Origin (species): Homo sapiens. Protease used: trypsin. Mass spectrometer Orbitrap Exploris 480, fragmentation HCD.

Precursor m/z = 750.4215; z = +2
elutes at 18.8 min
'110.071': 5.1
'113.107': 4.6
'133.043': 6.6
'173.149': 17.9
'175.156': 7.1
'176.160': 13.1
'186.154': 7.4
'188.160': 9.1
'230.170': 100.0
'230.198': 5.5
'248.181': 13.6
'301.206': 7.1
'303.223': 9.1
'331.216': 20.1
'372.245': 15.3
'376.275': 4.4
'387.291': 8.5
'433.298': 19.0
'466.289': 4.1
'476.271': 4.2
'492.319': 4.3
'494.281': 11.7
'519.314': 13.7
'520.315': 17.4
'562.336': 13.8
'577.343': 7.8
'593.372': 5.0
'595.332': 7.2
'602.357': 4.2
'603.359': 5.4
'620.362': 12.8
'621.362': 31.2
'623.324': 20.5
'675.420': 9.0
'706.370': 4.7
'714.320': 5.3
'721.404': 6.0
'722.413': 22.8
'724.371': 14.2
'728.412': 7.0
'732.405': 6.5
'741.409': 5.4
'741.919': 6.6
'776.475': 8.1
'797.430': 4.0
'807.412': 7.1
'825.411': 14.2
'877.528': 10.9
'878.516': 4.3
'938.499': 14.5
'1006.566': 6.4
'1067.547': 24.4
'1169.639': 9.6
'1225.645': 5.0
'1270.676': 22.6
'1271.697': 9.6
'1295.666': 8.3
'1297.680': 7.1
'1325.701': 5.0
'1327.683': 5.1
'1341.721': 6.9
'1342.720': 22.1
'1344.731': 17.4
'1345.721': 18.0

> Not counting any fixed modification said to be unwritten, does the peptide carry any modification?
Reportable modification: yes; a TMT 6/10/11-plex tag on the N-terminus, carbamidomethylation on E7 and a TMT 6/10/11-plex tag on K8.

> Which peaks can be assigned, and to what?
376.275: y1 +K[+229.1629]
562.336: y2 +E[+57.0215]
675.420: y3 +L
776.475: y4 +T
877.528: y5 +T
1006.566: y6 +E
1169.639: y7 +Y
331.216: b1 +[+229.1629]-T
494.281: b2 +Y
623.324: b3 +E
724.371: b4 +T
825.411: b5 +T
938.499: b6 +L
476.271: b2-H2O
706.370: b4-H2O
807.412: b5-H2O
303.223: a1
466.289: a2
595.332: a3
741.409: parent-H2O++
741.919: parent-NH3++
230.170: whole tag

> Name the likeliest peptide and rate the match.
1) [+229.1629]-TYETTLE[+57.0215]K[+229.1629] 90%

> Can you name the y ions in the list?
y1, y2, y3, y4, y5, y6 and y7.

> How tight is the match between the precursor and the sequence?
Against the calculated m/z of 750.4215, the error is 0.0 ppm.

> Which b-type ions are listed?
b1, b2, b3, b4, b5 and b6.

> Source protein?
Albumin (ALB, P02768), residues 376 to 383.